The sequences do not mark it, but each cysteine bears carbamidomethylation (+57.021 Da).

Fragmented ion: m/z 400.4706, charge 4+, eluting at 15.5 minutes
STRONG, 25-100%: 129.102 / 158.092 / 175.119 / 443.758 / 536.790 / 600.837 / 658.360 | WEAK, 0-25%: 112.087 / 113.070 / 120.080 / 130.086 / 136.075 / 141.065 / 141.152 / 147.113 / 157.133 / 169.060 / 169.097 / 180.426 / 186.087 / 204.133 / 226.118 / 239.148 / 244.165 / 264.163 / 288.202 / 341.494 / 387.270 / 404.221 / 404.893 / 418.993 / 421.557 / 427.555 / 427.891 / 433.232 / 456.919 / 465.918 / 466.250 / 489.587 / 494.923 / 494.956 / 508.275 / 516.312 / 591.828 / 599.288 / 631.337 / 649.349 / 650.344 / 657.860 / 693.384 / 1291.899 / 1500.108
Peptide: VNANKGEVRDEVLR
Est. probability: 99%
Alternative assignments: none found
PTMs: none | Molecular formula: C66H115N23O23 | Calculated mass: 1597.8536 Da | Mass error: -0.2 ppm | Intensity explained: 54% | Backbone bonds with an ion: 11 of 13 | Protein match: SHSP domain-containing protein (PHATRDRAFT_46448, B7G195) | Protein positions: 102-115 | Protein's organism: Phaeodactylum tricornutum | Measured neutral mass: 1597.853 Da | Residues the ladder does not order: V1-N2, V8-R9
Matched peaks:
* 112.09 = immonium R-NH3
* 158.09 = y1-NH3+
* 175.12 = y1+
* 186.09 = int(NA)
* 288.20 = y2+
* 387.27 = y3+
* 443.76 = y7++
* 508.28 = y8++
* 516.31 = y4+
* 536.79 = y9++
* 591.83 = y10-H2O++
* 600.84 = y10++
* 631.34 = y5+
* 649.35 = y11-NH3++
* 657.86 = y11++
* 658.36 = y11++ isotope
* 693.38 = y12++

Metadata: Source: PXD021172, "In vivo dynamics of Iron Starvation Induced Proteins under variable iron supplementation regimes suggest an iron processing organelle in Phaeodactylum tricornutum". The biological material was derived from Phaeodactylum tricornutum. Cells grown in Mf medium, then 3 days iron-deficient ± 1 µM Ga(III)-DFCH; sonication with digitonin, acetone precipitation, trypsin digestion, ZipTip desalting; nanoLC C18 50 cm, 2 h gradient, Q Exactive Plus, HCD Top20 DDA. The sample: material: cells. Peptides were produced with trypsin as the protease. The mass spectrometer was Q Exactive Plus.